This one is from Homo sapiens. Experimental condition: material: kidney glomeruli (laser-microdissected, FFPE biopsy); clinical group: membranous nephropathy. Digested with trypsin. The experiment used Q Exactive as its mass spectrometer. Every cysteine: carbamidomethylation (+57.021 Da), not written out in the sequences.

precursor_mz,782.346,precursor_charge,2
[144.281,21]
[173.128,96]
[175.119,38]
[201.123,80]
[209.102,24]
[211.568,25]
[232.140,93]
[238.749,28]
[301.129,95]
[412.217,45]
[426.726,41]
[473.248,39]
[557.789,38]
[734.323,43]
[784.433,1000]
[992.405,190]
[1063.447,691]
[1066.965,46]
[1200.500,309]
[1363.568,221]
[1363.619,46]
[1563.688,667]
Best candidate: TVYHAEEVQCDGR
Chance of being right: 99%
Chemical formula: C64H98N20O24S | Calculated mass: 1562.6784 Da | Cleavages seen: 7 of 12 | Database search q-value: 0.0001 | Organism: Homo sapiens | Neutral mass: 1562.677 Da
Assignments:
  1063.447 y9
  1563.688 p
  1200.500 y10
  1363.568 y11
  992.405 y8
  173.128 a2
  301.129 internal YH
  232.140 y2
  201.123 b2
  734.323 y6
  175.119 y1
  209.102 internal HA